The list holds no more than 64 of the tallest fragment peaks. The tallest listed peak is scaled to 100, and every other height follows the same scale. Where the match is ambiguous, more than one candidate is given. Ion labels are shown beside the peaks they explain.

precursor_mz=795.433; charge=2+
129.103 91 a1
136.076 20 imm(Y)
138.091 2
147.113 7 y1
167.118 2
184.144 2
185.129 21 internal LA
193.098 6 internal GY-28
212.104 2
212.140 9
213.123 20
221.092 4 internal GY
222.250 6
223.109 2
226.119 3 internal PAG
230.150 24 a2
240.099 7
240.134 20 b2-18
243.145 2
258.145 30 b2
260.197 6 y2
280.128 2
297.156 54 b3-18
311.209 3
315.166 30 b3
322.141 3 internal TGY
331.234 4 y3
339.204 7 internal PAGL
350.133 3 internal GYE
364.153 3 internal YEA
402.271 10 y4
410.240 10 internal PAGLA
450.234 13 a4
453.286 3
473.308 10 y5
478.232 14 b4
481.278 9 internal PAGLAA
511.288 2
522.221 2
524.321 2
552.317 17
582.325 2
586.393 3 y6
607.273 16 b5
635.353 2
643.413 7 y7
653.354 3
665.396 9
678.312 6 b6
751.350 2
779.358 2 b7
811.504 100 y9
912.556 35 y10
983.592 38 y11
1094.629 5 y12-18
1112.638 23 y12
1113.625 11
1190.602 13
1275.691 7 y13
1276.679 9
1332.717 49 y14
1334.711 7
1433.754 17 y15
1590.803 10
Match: [Carbamidomethyl]-VTGYEATPAGLAAALK
Match confidence: 90%
Modifications: carbamidomethylation on the N-terminus
Molecular formula: C71H116N18O23
Intensity explained: 82%
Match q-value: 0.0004
From protein: Malate dehydrogenase (BJF96_g5591, A0A2J8CJ05)
Residues whose order the peaks leave open: P8-A9

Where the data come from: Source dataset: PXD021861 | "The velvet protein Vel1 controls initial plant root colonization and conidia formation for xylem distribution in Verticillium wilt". Sample origin: Verticillium dahliae JR2. Digestion of the proteins employed trypsin. Acquisition was done on Q Exactive HF. Fragment m/z values are singly charged equivalents where a charge could be assigned, and as recorded otherwise.